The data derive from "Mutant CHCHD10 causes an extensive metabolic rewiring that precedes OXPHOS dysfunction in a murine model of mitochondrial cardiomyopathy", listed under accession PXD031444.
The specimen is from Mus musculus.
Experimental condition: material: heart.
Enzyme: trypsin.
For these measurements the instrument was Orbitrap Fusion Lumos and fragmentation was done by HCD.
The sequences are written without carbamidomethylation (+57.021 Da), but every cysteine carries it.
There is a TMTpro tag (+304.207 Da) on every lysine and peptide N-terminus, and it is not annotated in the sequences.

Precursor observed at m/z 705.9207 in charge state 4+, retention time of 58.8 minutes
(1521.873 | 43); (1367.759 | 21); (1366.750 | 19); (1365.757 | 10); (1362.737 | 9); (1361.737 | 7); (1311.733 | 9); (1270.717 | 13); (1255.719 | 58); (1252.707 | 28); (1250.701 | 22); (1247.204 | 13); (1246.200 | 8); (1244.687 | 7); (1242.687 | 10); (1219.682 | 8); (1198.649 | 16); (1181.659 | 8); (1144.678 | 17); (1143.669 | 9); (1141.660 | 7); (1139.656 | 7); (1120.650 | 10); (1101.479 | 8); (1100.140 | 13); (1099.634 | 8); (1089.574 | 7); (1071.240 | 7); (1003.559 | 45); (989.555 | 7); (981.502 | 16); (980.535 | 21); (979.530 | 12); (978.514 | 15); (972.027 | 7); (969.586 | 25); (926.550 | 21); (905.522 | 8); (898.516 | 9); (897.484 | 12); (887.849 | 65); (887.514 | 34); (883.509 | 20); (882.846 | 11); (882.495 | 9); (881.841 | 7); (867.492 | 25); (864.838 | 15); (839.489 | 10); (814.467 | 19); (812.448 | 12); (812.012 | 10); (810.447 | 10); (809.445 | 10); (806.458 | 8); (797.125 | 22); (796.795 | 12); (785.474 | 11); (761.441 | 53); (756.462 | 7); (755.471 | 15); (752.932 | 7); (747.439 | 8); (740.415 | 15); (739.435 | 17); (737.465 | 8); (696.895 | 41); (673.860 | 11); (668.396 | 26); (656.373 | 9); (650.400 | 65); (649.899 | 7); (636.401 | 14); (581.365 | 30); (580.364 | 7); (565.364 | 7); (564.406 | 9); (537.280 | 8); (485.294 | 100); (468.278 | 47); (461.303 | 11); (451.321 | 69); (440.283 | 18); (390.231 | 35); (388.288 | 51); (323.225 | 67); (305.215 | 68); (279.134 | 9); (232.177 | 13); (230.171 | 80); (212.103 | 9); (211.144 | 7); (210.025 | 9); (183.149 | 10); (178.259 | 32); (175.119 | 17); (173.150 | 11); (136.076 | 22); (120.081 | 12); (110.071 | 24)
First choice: YLSAQKPLLNDSQFRK - 99%
PTMs: only the fixed ones
Theoretical neutral mass: 2819.6479 Da
Precursor error: +2.0 ppm
Intensity explained: 37%
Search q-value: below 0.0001
Residues the ladder does not order: P7-L8, N10-D11, S12-R15
Assignments: {"120.081": "imm. F", "136.076": "imm. Y", "305.215": "whole tag", "440.283": "a1", "451.321": "y1", "468.278": "b1", "485.294": "y5^2+", "581.365": "b2", "650.400": "b6^2+", "656.373": "y8^2+", "668.396": "b3", "737.465": "y3-NH3", "739.435": "b4", "747.439": "y14^3+", "752.932": "y10-NH3^2+", "755.471": "b8^2+", "761.441": "y10^2+", "812.012": "b9^2+", "867.492": "b5", "926.550": "b11^2+", "969.586": "y5", "1120.650": "y14^2+", "1198.649": "y7", "1311.733": "y8", "1521.873": "y10"}